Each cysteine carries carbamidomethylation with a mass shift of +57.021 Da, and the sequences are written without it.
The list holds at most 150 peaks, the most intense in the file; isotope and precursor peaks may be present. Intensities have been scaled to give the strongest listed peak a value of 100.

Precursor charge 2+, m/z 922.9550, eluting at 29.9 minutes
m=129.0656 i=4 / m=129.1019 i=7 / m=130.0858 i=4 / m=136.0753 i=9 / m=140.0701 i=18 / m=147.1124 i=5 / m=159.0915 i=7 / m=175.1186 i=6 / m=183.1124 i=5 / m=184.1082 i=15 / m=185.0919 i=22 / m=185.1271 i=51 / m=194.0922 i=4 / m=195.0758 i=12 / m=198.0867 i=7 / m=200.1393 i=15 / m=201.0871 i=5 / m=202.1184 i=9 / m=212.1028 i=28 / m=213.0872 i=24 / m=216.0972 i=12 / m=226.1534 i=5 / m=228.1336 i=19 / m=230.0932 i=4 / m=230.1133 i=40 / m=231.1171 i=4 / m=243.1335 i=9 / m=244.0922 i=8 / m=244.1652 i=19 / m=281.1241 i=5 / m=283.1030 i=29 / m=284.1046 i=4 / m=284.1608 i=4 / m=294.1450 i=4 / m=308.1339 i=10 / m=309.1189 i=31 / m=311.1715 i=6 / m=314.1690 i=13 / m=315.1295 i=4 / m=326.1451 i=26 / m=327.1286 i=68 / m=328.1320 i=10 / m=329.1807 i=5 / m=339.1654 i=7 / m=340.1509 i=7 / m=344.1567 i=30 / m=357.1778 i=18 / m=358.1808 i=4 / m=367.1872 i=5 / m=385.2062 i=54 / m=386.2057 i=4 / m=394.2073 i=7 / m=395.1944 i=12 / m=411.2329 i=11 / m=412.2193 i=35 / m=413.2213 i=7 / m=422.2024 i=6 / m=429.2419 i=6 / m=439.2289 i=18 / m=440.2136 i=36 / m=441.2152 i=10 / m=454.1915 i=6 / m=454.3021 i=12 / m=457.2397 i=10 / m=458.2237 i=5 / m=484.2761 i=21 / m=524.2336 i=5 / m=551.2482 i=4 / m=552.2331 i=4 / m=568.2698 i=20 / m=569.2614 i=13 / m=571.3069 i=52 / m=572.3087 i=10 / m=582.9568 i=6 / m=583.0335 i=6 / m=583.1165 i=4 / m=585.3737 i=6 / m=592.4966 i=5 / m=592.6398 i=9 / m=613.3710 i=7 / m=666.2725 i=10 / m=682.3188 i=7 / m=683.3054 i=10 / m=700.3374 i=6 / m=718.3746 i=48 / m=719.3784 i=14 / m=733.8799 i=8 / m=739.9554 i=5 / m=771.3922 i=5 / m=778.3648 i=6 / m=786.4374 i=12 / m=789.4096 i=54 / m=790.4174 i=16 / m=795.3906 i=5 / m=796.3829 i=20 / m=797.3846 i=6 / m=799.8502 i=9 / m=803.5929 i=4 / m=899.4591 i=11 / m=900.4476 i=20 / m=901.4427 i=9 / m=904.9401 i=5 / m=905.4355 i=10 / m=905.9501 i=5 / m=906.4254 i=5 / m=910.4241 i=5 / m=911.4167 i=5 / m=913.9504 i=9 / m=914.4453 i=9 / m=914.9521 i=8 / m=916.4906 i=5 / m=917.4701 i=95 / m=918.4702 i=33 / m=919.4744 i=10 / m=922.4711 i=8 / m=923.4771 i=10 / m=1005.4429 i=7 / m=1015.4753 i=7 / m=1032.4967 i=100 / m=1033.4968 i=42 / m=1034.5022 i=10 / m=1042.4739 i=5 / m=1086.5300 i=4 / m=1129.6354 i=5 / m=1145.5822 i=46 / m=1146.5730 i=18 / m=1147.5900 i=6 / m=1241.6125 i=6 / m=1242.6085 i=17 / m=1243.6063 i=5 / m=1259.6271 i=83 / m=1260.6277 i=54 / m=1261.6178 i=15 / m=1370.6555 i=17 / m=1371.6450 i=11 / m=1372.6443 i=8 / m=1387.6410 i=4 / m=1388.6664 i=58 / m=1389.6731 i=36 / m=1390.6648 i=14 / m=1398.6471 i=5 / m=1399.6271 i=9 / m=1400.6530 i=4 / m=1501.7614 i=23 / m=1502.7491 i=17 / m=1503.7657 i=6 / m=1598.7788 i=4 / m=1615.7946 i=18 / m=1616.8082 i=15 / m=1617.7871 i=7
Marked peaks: [(185.1271, "y1 +R[Label:13C(6)15N(4)]"), (314.1690, "y2 +E"), (385.2062, "y3 +A"), (484.2761, "y4 +V"), (571.3069, "y5 +S"), (718.3746, "y6 +F"), (789.4096, "y7 +A"), (917.4701, "y8 +Q"), (1032.4967, "y9 +D"), (1145.5822, "y10 +L"), (1259.6271, "y11 +N"), (1388.6664, "y12 +E"), (1501.7614, "y13 +L"), (1615.7946, "y14 +N"), (230.1133, "b2 +QT"), (344.1567, "b3 +N"), (457.2397, "b4 +L"), (899.4591, "y8-18"), (900.4476, "y8-17"), (1015.4753, "y9-17"), (1241.6125, "y11-18"), (1242.6085, "y11-17"), (1370.6555, "y12-18"), (1598.7788, "y14-17"), (212.1028, "b2-18"), (213.0872, "b2-17"), (326.1451, "b3-18"), (327.1286, "b3-17"), (439.2289, "b4-18"), (440.2136, "b4-17"), (568.2698, "b5-18"), (569.2614, "b5-17"), (682.3188, "b6-18"), (683.3054, "b6-17"), (796.3829, "b7-17"), (910.4241, "b8-18"), (911.4167, "b8-17"), (202.1184, "a2"), (429.2419, "a4"), (913.9504, "p-18^2+"), (198.0867, "int(TN-18)"), (200.1393, "int(NL-28)"), (201.0871, "int(AE)"), (216.0972, "int(TN)"), (228.1336, "int(NL)"), (243.1335, "int(LE)"), (244.0922, "int(EN)"), (311.1715, "int(TNL-18)"), (315.1295, "int(DQA)"), (329.1807, "int(TNL)"), (339.1654, "int(NLE-18)"), (357.1778, "int(NLE)"), (458.2237, "int(TNLE)"), (231.1171, "b2 iso1"), (328.1320, "b3-17 iso1"), (358.1808, "int(NLE) iso1"), (386.2057, "y3 iso1"), (441.2152, "b4-17 iso1"), (572.3087, "y5 iso1"), (719.3784, "y6 iso1"), (790.4174, "y7 iso1"), (797.3846, "b7-17 iso1"), (914.4453, "p-18^2+ iso1"), (914.9521, "p-18^2+ iso2"), (918.4702, "y8 iso1"), (919.4744, "y8 iso2"), (1033.4968, "y9 iso1"), (1034.5022, "y9 iso2"), (1243.6063, "y11-17 iso1"), (1260.6277, "y11 iso1"), (1389.6731, "y12 iso1"), (1390.6648, "y12 iso2"), (1616.8082, "y14 iso1")]
Match: QTNLENLDQAFSVAER[Label:13C(6)15N(4)]
Posterior probability: 0.99
Calculated monoisotopic mass: 1843.8940 Da | Error: +0.8 ppm | Share of listed intensity explained: 71% | Backbone bonds with an ion: 14 of 15 | Observed mass: 1843.895 Da | Order not shown by the fragments: Q1-T2

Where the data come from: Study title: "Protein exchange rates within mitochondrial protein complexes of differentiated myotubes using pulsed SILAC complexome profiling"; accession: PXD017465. Origin (species): Mus musculus. Protease for the digest: trypsin. Fragment spectra were generated by HCD and measured on Q Exactive.